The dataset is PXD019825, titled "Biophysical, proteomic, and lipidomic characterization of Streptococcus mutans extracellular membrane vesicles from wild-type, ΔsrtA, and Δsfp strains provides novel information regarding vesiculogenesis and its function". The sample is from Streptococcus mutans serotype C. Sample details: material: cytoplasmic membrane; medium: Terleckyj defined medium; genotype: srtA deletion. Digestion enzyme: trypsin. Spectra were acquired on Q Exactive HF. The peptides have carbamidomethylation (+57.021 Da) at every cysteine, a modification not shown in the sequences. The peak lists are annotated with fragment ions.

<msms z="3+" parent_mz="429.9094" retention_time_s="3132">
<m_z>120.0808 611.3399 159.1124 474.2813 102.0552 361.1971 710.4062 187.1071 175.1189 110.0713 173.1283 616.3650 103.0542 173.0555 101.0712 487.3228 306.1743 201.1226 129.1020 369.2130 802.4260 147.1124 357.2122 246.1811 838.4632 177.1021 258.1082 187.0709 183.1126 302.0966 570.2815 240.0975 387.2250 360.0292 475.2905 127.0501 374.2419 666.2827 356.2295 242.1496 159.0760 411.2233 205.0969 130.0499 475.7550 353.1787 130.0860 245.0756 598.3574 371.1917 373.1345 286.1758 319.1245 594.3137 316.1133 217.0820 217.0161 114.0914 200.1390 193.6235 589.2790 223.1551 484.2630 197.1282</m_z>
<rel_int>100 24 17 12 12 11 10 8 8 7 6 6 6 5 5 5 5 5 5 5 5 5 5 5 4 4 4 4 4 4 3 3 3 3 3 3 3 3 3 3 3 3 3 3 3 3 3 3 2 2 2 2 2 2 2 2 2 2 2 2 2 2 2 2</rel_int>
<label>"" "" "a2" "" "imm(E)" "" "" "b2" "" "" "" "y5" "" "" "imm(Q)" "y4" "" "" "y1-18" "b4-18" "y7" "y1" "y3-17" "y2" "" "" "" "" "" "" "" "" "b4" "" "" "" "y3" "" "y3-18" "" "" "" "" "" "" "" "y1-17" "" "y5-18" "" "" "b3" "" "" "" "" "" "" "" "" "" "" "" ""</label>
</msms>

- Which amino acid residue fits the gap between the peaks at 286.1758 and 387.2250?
  The two peaks differ by 101.0492; this matches threonine (T), residue mass 101.0477.

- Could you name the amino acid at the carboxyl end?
  Lysine (K).

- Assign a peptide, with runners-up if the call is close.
  #1 SVVTVGEEIQVK: near certain
Probably co-isolated: FGDEQVHIWR, 3+, precursor 429.55. Ions: y1 175.1189, b2 205.0969, y2 361.1971, y3 474.2813, y4 611.3399, y5 710.4062, y6 838.4632